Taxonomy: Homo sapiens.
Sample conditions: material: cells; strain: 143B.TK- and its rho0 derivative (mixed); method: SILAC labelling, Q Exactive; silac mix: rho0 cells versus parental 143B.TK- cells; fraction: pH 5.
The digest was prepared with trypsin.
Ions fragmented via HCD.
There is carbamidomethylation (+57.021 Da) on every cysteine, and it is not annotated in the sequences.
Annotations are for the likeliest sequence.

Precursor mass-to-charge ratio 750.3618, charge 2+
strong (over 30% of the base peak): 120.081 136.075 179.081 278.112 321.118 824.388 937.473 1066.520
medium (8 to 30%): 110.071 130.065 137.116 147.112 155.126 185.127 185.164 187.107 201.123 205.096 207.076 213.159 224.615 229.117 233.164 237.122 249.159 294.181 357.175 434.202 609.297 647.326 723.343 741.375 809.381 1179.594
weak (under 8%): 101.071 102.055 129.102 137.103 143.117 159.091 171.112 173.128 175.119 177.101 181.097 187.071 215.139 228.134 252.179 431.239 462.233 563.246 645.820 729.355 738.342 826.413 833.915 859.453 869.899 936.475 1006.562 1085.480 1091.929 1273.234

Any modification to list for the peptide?
Yes, this peptide has carbamylation on the N-terminus.

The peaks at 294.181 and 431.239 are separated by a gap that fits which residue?
Here the gap is 137.058, a match for histidine (H) with its residue mass of 137.059.

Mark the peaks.
136.075 is imm(Y), 120.081 is imm(F), 321.118 is b2, 1066.520 is y8, 937.473 is y7, 179.081 is a1, 824.388 is y6, 434.202 is b3, 207.076 is b1, 147.112 is y1, 723.343 is y5, 1179.594 is y9, 294.181 is y2, 357.175 is NLE internal, 647.326 is y10^2+, 110.071 is imm(H), 129.102 is y1-H2O, 102.055 is imm(E), 215.139 is LT internal, 431.239 is y3, 228.134 is NL internal, 563.246 is b4

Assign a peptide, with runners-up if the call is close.
  (+43.01)-YNLELTYEHFK (confidence 99%)

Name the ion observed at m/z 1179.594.
Peak at m/z 1179.594, assigned y9: the last 9 residues (LELTYEHFK), charge 1+.

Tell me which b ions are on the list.
b1, b2, b3 and b4.